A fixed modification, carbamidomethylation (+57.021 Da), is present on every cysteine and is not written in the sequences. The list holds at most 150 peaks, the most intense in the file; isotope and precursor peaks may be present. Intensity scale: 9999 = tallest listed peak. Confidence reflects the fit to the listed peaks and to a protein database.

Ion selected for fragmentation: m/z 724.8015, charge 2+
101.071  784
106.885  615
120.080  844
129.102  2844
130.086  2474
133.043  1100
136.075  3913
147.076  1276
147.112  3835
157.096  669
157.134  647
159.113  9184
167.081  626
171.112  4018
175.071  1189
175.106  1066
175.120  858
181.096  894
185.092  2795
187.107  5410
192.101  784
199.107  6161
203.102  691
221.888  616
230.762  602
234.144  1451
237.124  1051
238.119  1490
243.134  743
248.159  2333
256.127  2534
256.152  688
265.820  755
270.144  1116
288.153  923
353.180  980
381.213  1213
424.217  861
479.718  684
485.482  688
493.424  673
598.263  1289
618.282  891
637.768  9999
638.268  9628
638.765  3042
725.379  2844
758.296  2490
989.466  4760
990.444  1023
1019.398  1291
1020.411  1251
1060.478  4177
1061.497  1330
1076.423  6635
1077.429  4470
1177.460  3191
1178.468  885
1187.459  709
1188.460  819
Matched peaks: 147.112 is y1 | 234.144 is y2 | 381.213 is y3 | 598.263 is y5 | 758.296 is y6 | 1019.398 is y9 | 1076.423 is y10 | 1177.460 is y11 | 637.768 is y12(2+) | 175.071 is b2 | 129.102 is y1-H2O | 130.086 is y1-NH3 | 147.076 is a2 | 238.119 is int(PTG-H2O) | 256.127 is int(PTG) | 120.080 is imm F | 133.043 is imm C(cam) | 638.268 is y12(2+) M+1 | 638.765 is y12(2+) M+2 | 1077.429 is y10 M+1 | 1178.468 is y11 M+1
Sequence: SSPTGGGFCGCFSK
Match confidence: 99%
Calculated monoisotopic mass: 1447.5860 Da; Mass error: +1.7 ppm; Cleavages seen: 9 of 13; Protein match: Calpain catalytic domain-containing protein (TRIADDRAFT_36865, B3RIE5); Residues: 499-512; Order taken from the database: G6-F8, G10-C11

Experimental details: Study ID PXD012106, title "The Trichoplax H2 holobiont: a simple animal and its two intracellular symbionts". Material from Trichoplax sp. H2 was analysed. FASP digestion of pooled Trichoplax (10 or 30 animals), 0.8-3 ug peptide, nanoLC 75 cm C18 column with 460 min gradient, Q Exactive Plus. The sample: material: whole animals. enzyme=trypsin. Fragmentation was done with HCD.